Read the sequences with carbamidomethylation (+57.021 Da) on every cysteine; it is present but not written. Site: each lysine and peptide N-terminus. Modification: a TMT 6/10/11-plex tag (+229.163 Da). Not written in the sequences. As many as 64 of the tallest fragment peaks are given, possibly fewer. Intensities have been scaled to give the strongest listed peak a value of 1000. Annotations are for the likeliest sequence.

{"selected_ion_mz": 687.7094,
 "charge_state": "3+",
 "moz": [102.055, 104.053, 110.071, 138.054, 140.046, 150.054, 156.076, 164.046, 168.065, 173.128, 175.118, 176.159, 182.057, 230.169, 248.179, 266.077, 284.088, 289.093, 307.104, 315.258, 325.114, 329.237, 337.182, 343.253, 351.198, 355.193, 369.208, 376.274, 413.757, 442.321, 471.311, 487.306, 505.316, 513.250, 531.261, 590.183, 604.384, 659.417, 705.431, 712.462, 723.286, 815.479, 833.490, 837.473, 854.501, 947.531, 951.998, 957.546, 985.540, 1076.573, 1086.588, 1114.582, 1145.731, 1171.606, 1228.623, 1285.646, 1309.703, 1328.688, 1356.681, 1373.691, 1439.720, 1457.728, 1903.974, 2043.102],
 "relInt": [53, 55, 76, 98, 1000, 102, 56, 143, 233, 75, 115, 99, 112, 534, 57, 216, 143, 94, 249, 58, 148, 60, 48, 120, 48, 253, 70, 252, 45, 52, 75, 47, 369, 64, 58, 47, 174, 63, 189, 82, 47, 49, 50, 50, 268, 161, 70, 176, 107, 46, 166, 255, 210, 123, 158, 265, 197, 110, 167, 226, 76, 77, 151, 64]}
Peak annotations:
- 376.274: y_1 +K
- 505.316: y_2 +E
- 604.384: y_3 +V
- 705.431: y_4 +T
- 833.490: y_6 +GA
- 947.531: y_8 +GG
- 1076.573: y_9 +E
- 854.501: b_6
- 985.540: b_7 +M
- 1114.582: b_8 +E
- 1171.606: b_9 +G
- 1228.623: b_10 +G
- 1285.646: b_11 +G
- 1356.681: b_12 +A
- 1457.728: b_13 +T
- 487.306: y_2-H2O
- 815.479: y_6-H2O
- 837.473: b_6-NH3
- 1439.720: b_13-H2O
- 957.546: a_7
- 1086.588: a_8
- 1328.688: a_12
- 102.055: imm(E)
- 104.053: imm(M)
- 230.169: tag ion
Interpretation: RPTGVNMEGGGATVEK
Certainty: 99%
Modified residues: only the fixed ones; Theoretical neutral mass: 2060.1090 Da; Explained intensity: 44%; Backbone bonds with an ion: 10 of 15; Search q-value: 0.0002; Protein's organism: Nematostella vectensis; Residues the ladder does not order: R1-N6

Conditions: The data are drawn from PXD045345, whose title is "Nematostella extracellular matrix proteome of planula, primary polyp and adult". Sampled organism(s): Nematostella vectensis. Recorded for this sample: material: decellularized mesoglea (extracellular matrix). For digestion, trypsin was used. The mass spectrometer used for acquisition was Q Exactive.